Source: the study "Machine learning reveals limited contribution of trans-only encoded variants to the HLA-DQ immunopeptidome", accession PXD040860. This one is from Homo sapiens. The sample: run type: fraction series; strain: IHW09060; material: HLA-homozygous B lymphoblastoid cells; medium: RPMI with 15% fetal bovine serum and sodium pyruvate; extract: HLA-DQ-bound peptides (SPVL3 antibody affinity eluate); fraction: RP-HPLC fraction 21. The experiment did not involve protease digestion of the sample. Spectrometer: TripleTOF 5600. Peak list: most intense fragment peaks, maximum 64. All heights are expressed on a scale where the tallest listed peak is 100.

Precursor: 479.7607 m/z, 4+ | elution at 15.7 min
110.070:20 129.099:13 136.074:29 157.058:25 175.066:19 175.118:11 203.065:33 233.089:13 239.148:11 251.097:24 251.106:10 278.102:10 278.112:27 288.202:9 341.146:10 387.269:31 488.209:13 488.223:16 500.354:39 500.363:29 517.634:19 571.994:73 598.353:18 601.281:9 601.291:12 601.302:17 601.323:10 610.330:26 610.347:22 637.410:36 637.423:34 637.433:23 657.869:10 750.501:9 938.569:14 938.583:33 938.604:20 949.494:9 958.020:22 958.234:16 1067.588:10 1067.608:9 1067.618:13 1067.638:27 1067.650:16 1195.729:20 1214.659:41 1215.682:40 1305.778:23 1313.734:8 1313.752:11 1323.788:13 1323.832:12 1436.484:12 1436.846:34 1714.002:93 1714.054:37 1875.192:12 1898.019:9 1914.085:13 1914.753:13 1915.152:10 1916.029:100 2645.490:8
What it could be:
* SDYNIQKESTLHLVLR (secure, 99%)
Chemical formula: C84H138N24O27; Calculated mass: 1915.0163 Da; Error: -1.4 ppm; Explained intensity: 52%; Backbone bonds with an ion: 14 of 15; Precursor neutral mass: 1915.014 Da
Peaks accounted for:
  175.118 y1
  288.202 y2
  387.269 y3
  500.354 y4
  637.410 y5
  750.501 y6
  938.583 y8
  1067.618 y9
  1195.729 y10
  598.353 y10^2+
  1323.788 y11
  1436.846 y12
  517.634 y13^3+
  1714.002 y14
  571.994 y14^3+
  610.330 y15^3+
  203.065 b2
  1305.778 y11-18
  175.066 a2
  1916.029 p
  278.112 int(YN)
  110.070 H immonium
  136.074 Y immonium